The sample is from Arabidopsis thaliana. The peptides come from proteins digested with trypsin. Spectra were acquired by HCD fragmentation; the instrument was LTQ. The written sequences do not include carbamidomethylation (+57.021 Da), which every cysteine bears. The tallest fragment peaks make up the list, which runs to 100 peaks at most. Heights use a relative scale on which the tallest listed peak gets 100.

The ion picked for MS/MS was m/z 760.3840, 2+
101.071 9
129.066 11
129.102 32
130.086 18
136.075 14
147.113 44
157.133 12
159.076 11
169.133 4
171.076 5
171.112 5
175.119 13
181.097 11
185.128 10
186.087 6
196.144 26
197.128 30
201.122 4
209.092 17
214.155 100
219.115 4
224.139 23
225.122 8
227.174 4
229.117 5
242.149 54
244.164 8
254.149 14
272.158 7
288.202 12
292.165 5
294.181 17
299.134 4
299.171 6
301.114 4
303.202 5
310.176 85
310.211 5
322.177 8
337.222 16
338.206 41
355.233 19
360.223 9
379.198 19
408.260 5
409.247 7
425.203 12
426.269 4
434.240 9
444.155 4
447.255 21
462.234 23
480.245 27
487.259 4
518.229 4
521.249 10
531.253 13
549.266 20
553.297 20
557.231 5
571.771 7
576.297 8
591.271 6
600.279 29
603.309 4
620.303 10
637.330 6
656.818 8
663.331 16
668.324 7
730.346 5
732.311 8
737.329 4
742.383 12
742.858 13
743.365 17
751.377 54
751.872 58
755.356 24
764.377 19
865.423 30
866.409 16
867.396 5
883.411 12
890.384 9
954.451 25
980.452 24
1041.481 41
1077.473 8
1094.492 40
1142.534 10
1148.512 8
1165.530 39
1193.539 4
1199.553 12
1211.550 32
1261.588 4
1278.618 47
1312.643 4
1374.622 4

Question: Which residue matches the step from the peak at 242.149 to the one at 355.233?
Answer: Delta = 113.084; match: leucine or isoleucine (L/I) (residue mass 113.084).

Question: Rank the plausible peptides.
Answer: QILANDTTSESGGVK, 99%

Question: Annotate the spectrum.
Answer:
  147.113 y1
  303.202 y3
  360.223 y4
  447.255 y5
  576.297 y6
  663.331 y7
  764.377 y8
  865.423 y9
  980.452 y10
  1094.492 y11
  1165.530 y12
  1278.618 y13
  242.149 b2
  355.233 b3
  426.269 b4
  129.102 y1-H2O
  130.086 y1-NH3
  1077.473 y11-NH3
  1148.512 y12-NH3
  1261.588 y13-NH3
  224.139 b2-H2O
  225.122 b2-NH3
  337.222 b3-H2O
  338.206 b3-NH3
  408.260 b4-H2O
  409.247 b4-NH3
  637.330 b6-H2O
  1142.534 b11-H2O
  1199.553 b12-H2O
  101.071 a1
  214.155 a2
  751.377 p-H2O^2
  751.872 p-NH3^2
  157.133 internal-LA-CO
  185.128 internal-LA
  186.087 internal-AN
  227.174 internal-IL
  299.171 internal-LAN
  301.114 internal-AND